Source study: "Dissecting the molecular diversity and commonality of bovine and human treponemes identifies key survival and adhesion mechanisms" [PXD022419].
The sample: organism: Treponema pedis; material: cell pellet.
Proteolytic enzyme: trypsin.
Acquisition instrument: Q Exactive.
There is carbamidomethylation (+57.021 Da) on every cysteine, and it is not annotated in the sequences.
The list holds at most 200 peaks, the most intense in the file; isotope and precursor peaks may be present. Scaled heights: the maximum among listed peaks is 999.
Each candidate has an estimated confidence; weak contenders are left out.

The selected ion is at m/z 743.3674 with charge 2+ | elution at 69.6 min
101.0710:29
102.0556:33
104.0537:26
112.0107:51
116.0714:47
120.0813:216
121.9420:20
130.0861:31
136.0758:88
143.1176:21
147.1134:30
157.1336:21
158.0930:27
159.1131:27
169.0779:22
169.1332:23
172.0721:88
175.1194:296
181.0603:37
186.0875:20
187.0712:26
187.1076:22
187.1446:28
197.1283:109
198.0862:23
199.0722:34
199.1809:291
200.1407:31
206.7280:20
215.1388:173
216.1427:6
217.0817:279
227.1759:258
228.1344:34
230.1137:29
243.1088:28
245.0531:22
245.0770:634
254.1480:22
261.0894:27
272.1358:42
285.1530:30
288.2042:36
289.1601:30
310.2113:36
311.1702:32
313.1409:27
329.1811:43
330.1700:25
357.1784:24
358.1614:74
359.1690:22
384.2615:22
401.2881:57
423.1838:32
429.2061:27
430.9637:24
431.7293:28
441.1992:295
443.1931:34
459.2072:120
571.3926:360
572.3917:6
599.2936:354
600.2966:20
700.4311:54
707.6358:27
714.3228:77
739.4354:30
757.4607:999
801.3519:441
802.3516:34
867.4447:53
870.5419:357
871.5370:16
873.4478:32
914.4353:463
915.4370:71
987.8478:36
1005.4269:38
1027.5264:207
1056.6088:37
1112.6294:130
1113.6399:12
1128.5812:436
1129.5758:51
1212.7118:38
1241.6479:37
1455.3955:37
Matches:
- DEITLLSDYFNR (confidence 0.99)
Elemental formula: C66H100N16O23 | Theoretical neutral mass: 1484.7147 Da | Mass error: +3.7 ppm | Explained intensity: 53% | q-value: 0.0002 | Precursor neutral mass: 1484.720 Da | Stretches of unproven order: D1-E2, Y9-F10
Ions assigned:
m/z 175.1194: y1+
m/z 289.1601: y2+
m/z 599.2936: y4+
m/z 714.3228: y5+
m/z 801.3519: y6+
m/z 914.4353: y7+
m/z 1027.5264: y8+
m/z 1128.5812: y9+
m/z 1241.6479: y10+
m/z 245.0770: b2+
m/z 358.1614: b3+
m/z 459.2072: b4+
m/z 158.0930: y1-NH3+
m/z 272.1358: y2-NH3+
m/z 441.1992: b4-H2O+
m/z 217.0817: a2+
m/z 330.1700: a3+
m/z 187.1446: int(IT-CO)
m/z 197.1283: int(IT-H2O)
m/z 215.1388: int(IT)
m/z 102.0556: E immonium
m/z 120.0813: F immonium
m/z 136.0758: Y immonium
m/z 216.1427: int(IT) iso1
m/z 600.2966: y4+ iso1
m/z 802.3516: y6+ iso1
m/z 915.4370: y7+ iso1
m/z 1129.5758: y9+ iso1
Likely co-fragmented peptide: ILLNTQTFSVGNALGEGIIIR, 3+, precursor 743.76. Ions: b2+ 227.1759, y2+ 288.2042, y3+ 401.2881, y5+ 571.3926, y6+ 700.4311, y7+ 757.4607, y8+ 870.5419